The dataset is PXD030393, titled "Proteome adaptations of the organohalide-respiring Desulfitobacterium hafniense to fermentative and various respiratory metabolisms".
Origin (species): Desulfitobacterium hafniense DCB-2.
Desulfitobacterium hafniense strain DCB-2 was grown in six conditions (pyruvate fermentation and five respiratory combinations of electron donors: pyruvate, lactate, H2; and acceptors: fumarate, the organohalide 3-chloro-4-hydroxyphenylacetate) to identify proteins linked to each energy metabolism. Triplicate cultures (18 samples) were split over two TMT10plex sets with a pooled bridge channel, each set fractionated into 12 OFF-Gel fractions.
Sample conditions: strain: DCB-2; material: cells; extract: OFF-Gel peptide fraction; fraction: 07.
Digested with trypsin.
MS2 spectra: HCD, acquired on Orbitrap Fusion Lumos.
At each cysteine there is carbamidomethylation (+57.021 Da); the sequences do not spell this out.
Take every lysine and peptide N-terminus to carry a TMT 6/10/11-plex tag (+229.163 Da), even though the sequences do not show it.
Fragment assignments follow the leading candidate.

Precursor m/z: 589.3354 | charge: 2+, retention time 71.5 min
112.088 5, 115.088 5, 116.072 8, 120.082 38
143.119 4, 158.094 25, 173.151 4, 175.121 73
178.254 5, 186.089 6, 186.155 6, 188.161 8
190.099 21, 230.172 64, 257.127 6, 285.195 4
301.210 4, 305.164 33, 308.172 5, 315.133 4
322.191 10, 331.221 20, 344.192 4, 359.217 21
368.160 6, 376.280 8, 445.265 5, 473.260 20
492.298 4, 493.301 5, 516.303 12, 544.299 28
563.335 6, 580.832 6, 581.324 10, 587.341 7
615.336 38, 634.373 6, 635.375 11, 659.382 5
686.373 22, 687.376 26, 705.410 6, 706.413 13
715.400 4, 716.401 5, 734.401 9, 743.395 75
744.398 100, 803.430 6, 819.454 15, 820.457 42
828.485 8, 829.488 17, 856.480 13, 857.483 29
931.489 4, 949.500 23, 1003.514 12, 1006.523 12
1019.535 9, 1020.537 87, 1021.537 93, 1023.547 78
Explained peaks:
immonium R-NH3 112.088
immonium F 120.082
y1-NH3 158.094
y1 175.121
intact tag 230.172
internal-NAA 257.127
y2-NH3 305.164
y2 322.191
a1 331.221
b1 359.217
a2 445.265
b2 473.260
y4 492.298
a3 516.303
b3 544.299
y5 563.335
a4 587.341
b4 615.336
y6 634.373
b5 686.373
y7 705.410
a6 715.400
b6 743.395
y8 819.454
a7 828.485
b7 856.480
Proposed sequence: ENAAAGIFR
Confidence in the match: 0.99
Lower-ranked matches: none close
Modified residues: only the fixed ones | Elemental formula: C49[13C]4H85N14[15N]O15 | Theoretical neutral mass: 1176.6454 Da | Precursor error: +9.2 ppm | Intensity explained: 44% | Cleavages seen: 8 of 8 | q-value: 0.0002 | Protein match: N-acetylmuramoyl-L-alanine amidase (Dhaf_2674, B8FW88) | Position in protein: 839-847 | Precursor neutral mass: 1176.656 Da